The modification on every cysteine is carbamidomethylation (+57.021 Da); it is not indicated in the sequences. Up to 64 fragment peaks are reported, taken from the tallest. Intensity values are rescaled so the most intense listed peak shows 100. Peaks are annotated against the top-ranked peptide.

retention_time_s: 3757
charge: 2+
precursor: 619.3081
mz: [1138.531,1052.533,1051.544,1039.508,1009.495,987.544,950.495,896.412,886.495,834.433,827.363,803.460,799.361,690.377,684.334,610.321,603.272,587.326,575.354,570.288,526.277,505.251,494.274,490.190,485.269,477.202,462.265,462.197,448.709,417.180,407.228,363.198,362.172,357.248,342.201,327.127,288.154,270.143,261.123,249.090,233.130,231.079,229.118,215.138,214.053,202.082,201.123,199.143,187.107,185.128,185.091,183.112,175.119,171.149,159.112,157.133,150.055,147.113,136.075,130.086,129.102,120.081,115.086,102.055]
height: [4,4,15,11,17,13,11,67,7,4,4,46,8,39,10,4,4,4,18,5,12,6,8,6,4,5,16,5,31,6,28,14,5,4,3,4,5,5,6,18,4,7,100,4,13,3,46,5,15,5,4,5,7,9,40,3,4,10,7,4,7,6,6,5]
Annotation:
102.055 imm(E)
129.102 y1-H2O
130.086 y1-NH3
136.075 imm(Y)
147.113 y1
201.123 a2
229.118 b2
233.130 internal YP-CO
261.123 internal YP
327.127 internal PDN
342.201 b3
407.228 y3
448.709 y7++
490.190 internal PDNY
505.251 y8++
570.288 y4
684.334 y5
799.361 y6
896.412 y7
1009.495 y8
1138.531 y9
Proposed sequence: VELPDNYPYK (99%)
Bonds covered: 8 of 9
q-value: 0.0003
Measured neutral mass: 1236.602 Da
Stretches of unproven order: P8-Y9

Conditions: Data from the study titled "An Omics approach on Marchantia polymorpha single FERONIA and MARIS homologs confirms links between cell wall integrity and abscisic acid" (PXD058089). Species sampled: Marchantia polymorpha. The proteins had been digested by trypsin. Acquisition: HCD on Q Exactive Plus.